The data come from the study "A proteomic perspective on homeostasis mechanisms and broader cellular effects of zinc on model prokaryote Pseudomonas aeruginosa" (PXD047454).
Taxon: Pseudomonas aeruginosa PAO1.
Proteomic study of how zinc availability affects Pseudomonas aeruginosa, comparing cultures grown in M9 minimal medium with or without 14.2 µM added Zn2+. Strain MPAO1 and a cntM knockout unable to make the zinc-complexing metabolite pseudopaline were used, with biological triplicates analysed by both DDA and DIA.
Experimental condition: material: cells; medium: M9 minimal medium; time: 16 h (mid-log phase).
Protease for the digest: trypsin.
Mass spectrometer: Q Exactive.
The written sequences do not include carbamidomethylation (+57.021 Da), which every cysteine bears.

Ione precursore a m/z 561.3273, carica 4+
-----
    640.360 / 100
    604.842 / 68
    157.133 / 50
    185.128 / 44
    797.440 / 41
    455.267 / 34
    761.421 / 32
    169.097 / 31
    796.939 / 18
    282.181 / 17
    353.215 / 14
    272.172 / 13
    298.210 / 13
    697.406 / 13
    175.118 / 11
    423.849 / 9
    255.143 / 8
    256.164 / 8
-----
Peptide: ALLAPALAEIAALDAERPALPR
Match confidence: 0.90
Elemental formula: C101H172N28O29
Monoisotopic mass: 2241.2845 Da
Intensity explained: 88%
Bond coverage: 9 of 21
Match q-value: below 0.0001
From protein: Homoserine kinase (thrB, P29364)
Species: Pseudomonas aeruginosa
Measured neutral mass: 2241.280 Da
Fragment annotation: 157.133 [a2+], 169.097 [internal-AP], 175.118 [y1+], 185.128 [b2+], 255.143 [y2-NH3+], 256.164 [internal-ALA], 272.172 [y2+], 282.181 [internal-LAP], 298.210 [b3+], 353.215 [internal-LAPA], 455.267 [y8++], 604.842 [y11++], 640.360 [y12++], 761.421 [y14++], 796.939 [y15++]